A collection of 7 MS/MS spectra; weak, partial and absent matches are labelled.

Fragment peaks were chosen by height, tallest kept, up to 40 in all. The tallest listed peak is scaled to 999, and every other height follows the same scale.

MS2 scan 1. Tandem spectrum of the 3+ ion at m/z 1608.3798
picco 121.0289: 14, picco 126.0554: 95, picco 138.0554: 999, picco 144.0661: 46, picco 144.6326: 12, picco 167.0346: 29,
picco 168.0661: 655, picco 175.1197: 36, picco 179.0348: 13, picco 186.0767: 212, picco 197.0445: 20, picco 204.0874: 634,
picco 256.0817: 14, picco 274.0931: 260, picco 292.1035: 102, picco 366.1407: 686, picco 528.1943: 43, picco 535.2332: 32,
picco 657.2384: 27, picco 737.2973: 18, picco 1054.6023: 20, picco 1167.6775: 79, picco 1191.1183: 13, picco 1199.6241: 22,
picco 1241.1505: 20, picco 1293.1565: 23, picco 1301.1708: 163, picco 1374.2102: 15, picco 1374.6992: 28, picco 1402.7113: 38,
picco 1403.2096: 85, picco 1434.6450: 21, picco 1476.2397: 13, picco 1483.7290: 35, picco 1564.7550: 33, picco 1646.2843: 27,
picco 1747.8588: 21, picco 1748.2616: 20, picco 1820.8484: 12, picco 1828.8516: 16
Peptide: KIESINQQLLPLGN[+2424.8671]ISDNMDR
Estimated confidence: 0.90
Chemical formula: C194H324N36O102S; Error: +3.8 ppm; Bond coverage: 5 of 20; Protein match: Laminin subunit alpha-3 (LAMA3, Q16787); Protein's organism: Homo sapiens; Neutral mass: 4822.118 Da
Labelled peaks:
* 138.0554 = oxonium HexNAc fragment
* 144.0661 = oxonium HexNAc fragment
* 168.0661 = oxonium HexNAc-2H2O
* 175.1197 = y1
* 186.0767 = oxonium HexNAc-H2O
* 204.0874 = oxonium HexNAc
* 274.0931 = oxonium NeuAc-H2O
* 292.1035 = oxonium NeuAc
* 366.1407 = oxonium HexHexNAc
* 528.1943 = oxonium Hex2HexNAc
* 535.2332 = y4
* 657.2384 = oxonium HexHexNAcNeuAc
* 737.2973 = y6
* 1054.6023 = b9
* 1167.6775 = b10
* 1199.6241 = Y0 2+
* 1301.1708 = Y1 2+
* 1374.2102 = Y1+Fuc 2+
* 1402.7113 = Y2 2+
* 1403.2096 = Y2 2+ iso1
* 1483.7290 = Y3 2+
* 1564.7550 = Y4 2+

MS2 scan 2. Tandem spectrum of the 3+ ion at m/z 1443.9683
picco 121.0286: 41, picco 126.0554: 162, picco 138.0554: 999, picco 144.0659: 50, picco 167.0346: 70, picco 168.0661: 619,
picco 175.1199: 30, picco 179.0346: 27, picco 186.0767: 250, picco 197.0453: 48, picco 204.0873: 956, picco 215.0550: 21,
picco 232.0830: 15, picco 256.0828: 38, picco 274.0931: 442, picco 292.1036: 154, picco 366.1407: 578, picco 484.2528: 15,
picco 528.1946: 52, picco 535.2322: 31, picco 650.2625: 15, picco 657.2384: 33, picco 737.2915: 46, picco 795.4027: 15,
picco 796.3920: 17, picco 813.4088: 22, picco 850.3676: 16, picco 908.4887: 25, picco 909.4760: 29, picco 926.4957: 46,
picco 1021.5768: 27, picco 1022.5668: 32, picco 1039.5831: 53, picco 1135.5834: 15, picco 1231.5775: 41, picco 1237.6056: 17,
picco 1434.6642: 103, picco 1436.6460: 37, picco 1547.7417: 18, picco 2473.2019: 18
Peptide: unknown
Neutral mass: 4328.883 Da

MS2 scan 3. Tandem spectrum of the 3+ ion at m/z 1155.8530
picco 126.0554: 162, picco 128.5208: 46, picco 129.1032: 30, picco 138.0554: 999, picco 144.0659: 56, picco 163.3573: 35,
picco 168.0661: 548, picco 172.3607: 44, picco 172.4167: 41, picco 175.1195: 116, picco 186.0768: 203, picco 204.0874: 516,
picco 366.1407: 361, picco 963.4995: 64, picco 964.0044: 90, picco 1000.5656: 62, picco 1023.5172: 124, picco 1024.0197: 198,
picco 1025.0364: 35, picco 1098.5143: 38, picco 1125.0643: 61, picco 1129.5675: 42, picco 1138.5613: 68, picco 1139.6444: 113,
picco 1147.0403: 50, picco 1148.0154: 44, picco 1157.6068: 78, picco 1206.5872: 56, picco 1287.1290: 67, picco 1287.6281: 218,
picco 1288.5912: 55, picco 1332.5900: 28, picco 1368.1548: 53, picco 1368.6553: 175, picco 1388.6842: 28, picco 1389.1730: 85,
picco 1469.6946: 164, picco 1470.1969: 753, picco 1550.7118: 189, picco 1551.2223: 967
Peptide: LRN[+1622.5816]ATASLWSGPGLEDR
Estimated confidence: 0.90
Chemical formula: C141H229N29O71; Error: +4.9 ppm; Bond coverage: 5 of 16; Protein match: Laminin subunit beta-3 (LAMB3, Q13751); Protein's organism: Homo sapiens; Neutral mass: 3464.537 Da
Labelled peaks:
* 138.0554 = oxonium HexNAc fragment
* 144.0659 = oxonium HexNAc fragment
* 168.0661 = oxonium HexNAc-2H2O
* 175.1195 = y1
* 186.0768 = oxonium HexNAc-H2O
* 204.0874 = oxonium HexNAc
* 366.1407 = oxonium HexHexNAc
* 1023.5172 = Y1 2+
* 1024.0197 = Y1 2+ iso1
* 1125.0643 = Y2 2+
* 1129.5675 = y10
* 1157.6068 = b11
* 1287.6281 = y12
* 1388.6842 = y13

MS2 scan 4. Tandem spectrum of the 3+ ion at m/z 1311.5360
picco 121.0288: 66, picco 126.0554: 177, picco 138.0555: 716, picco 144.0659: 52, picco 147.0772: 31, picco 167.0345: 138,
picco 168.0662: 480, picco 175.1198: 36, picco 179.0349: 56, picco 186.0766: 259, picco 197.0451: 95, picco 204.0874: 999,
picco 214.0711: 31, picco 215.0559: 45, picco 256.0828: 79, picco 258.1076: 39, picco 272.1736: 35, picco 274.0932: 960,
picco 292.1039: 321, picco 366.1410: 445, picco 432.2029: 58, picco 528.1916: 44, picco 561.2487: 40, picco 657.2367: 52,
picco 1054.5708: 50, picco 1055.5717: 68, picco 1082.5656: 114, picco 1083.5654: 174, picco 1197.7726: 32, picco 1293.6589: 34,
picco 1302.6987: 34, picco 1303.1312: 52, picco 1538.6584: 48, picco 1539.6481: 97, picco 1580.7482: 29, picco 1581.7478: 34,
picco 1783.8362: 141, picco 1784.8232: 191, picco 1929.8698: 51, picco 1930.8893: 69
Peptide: TFNLN[+2350.8304]TTEVEPC[+57.0215]R as its M+1 isotope
Estimated confidence: 0.90
Chemical formula: C156H251N25O89S; Bond coverage: 3 of 12; Protein match: Laminin subunit alpha-3 (LAMA3, Q16787); Protein's organism: Homo sapiens; Neutral mass: 3931.586 Da (M+1 peak)
Labelled peaks:
* 138.0555 = oxonium HexNAc fragment
* 144.0659 = oxonium HexNAc fragment
* 168.0662 = oxonium HexNAc-2H2O
* 175.1198 = y1
* 186.0766 = oxonium HexNAc-H2O
* 204.0874 = oxonium HexNAc
* 274.0932 = oxonium NeuAc-H2O
* 292.1039 = oxonium NeuAc
* 366.1410 = oxonium HexHexNAc
* 432.2029 = y3
* 528.1916 = oxonium Hex2HexNAc
* 561.2487 = y4
* 657.2367 = oxonium HexHexNAcNeuAc
* 1580.7482 = Y0
* 1581.7478 = Y0 iso1
* 1783.8362 = Y1
* 1929.8698 = Y1+Fuc
* 1930.8893 = Y1+Fuc iso1

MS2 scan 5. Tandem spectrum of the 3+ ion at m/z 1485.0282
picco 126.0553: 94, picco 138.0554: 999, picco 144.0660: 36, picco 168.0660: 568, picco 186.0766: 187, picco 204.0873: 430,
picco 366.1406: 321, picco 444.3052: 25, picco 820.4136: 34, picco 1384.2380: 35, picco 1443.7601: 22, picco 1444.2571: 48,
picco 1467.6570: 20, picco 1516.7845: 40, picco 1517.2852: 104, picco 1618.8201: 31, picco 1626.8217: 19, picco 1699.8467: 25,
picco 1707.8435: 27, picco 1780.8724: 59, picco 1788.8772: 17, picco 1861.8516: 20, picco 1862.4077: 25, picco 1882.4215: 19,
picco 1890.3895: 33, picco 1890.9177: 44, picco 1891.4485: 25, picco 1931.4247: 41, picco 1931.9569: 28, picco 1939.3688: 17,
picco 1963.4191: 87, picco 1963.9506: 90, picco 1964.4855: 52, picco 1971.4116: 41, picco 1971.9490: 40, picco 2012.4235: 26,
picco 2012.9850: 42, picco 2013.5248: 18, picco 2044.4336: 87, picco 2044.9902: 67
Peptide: unknown
Neutral mass: 4452.063 Da

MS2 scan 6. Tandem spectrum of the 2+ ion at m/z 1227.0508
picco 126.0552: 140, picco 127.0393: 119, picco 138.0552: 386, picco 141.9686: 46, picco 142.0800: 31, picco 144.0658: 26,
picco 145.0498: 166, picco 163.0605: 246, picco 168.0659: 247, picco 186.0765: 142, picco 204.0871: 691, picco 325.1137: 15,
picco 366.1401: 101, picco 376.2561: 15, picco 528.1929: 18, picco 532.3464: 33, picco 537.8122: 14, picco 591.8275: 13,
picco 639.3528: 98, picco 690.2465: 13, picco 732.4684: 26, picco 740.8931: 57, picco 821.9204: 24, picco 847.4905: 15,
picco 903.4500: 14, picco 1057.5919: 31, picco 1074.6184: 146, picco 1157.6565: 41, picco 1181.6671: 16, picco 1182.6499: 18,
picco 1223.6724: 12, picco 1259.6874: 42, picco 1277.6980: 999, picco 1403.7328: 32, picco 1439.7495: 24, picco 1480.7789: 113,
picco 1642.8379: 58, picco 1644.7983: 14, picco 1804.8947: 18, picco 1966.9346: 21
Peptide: LN[+1378.4757]DTVGVTKK
Estimated confidence: 0.90
Chemical formula: C98H169N15O56; Error: +1.3 ppm; Bond coverage: 4 of 9; Protein match: Laminin subunit alpha-3 (LAMA3, Q16787); Protein's organism: Homo sapiens; Neutral mass: 2452.087 Da
Labelled peaks:
* 138.0552 = oxonium HexNAc fragment
* 144.0658 = oxonium HexNAc fragment
* 168.0659 = oxonium HexNAc-2H2O
* 186.0765 = oxonium HexNAc-H2O
* 204.0871 = oxonium HexNAc
* 366.1401 = oxonium HexHexNAc
* 376.2561 = y3
* 528.1929 = oxonium Hex2HexNAc
* 532.3464 = y5
* 537.8122 = Y0 2+
* 639.3528 = Y1 2+
* 732.4684 = y7
* 740.8931 = Y2 2+
* 821.9204 = Y3 2+
* 847.4905 = y8
* 1074.6184 = Y0
* 1277.6980 = Y1
* 1480.7789 = Y2
* 1642.8379 = Y3
* 1804.8947 = Y4
* 1966.9346 = Y5

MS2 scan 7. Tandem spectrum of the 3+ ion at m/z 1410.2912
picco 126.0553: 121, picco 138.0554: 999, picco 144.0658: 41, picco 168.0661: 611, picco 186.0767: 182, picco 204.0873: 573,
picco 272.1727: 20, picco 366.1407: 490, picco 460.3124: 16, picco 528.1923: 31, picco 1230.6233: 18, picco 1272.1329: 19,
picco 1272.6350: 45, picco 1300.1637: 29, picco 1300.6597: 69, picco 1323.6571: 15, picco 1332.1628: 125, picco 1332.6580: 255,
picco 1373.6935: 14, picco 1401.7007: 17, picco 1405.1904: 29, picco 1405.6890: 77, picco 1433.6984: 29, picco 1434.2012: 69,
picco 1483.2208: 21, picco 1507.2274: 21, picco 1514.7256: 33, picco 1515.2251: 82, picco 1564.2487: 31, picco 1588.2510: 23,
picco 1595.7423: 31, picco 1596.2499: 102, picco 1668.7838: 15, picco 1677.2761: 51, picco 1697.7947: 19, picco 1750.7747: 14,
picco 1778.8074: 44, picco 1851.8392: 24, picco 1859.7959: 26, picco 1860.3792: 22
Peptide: none found
Neutral mass: 4227.852 Da

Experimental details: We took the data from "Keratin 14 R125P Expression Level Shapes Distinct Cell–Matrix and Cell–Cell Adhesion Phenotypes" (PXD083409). Species of origin: Homo sapiens. Cells grown 72 h, crosslinked with DTBP, lysed in RIPA, cell bodies washed off, adhesion complexes scraped, acetone-precipitated, in-gel trypsin digested; nanoLC-MS/MS (UltiMate 3000, Q Exactive HF, 60 min gradient), Mascot/Scaffold spectral counting. Conditions of this sample: material: integrin adhesion complexes from keratinocytes; time: 72 h culture; extract: DTBP-crosslinked integrin adhesion complex isolation, in-gel trypsin digestion. Digestion was done with trypsin. Instrument = Q Exactive HF.